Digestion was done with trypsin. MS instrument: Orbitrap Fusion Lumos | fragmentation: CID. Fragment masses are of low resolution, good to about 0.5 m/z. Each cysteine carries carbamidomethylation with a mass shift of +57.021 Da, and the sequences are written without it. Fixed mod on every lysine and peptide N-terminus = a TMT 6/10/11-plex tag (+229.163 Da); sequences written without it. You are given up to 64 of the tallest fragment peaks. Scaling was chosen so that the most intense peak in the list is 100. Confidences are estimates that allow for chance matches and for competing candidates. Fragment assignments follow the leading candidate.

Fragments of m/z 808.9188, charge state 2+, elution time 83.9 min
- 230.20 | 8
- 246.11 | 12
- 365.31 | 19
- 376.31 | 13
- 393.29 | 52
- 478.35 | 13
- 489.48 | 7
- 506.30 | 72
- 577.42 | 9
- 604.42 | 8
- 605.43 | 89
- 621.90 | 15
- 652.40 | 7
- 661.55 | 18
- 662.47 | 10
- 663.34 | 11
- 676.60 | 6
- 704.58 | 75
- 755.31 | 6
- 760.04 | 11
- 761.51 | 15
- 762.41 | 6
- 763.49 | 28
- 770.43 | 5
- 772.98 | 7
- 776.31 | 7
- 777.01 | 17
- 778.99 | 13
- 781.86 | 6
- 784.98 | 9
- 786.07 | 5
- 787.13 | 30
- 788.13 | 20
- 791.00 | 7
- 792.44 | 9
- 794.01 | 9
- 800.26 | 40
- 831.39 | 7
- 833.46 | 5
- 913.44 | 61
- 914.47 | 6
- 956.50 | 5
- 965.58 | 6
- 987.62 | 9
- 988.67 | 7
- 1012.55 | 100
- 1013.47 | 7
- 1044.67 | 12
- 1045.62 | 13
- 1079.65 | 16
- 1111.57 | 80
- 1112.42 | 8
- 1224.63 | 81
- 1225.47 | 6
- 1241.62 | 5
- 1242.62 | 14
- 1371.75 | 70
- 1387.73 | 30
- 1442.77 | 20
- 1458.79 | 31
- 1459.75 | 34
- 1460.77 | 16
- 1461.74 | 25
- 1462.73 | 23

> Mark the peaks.
ion	m/z
y2 +AR	246.11
y5 +NYE	652.40
y7 +TC	913.44
y8 +V	1012.55
y9 +V	1111.57
y10 +L	1224.63
b1 +Y	393.29
b2 +L	506.30
b3 +V	605.43
b4 +V	704.58
b6 +TC	965.58
b7 +N	1079.65
b8 +Y	1242.62
b9 +E	1371.75
b10 +A	1442.77
a1	365.31
a2	478.35
a3	577.42
a4	676.60
parent-H2O 2+	800.26
y7 isotope	914.47
y8 isotope	1013.47
y9 isotope	1112.42
y10 isotope	1225.47

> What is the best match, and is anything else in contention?
YLVVTCNYEAR
Posterior probability: 99%

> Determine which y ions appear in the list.
y2, y5, y7, y8, y9 and y10.

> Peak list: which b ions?
b1, b2, b3, b4, b6, b7, b8, b9 and b10.

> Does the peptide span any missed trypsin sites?
Zero missed sites.

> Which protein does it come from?
DNA polymerase iota (POLI, Q9UNA4), residues 86 to 96.